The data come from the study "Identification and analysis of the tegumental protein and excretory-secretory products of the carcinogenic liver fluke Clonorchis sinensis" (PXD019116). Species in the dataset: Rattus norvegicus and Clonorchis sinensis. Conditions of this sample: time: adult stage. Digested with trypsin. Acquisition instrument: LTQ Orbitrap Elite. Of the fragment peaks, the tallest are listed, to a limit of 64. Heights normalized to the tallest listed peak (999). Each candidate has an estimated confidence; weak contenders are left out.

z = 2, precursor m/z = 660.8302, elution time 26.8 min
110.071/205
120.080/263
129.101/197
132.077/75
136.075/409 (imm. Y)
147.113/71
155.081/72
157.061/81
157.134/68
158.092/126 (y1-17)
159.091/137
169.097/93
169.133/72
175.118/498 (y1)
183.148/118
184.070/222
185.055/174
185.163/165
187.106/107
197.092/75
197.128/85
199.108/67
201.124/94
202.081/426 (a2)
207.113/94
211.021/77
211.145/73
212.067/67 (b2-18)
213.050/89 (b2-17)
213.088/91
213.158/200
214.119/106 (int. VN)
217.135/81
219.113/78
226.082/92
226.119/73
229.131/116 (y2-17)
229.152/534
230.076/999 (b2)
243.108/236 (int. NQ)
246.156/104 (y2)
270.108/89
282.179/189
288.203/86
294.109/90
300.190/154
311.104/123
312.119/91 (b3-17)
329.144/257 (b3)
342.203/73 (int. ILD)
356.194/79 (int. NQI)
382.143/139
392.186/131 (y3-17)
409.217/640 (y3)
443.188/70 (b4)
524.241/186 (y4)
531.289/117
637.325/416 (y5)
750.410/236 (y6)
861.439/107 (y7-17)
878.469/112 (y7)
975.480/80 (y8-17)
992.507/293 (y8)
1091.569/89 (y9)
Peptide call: NDVNQILDYAR
Certainty: 0.99
Not ruled out: none in contention
Formula: C56H89N17O20; Monoisotopic mass: 1319.6470 Da; Mass error: -0.9 ppm; Share of listed intensity explained: 56%; Backbone bonds with an ion: 9 of 10; Observed mass: 1319.646 Da; Residues whose order the peaks leave open: N1-D2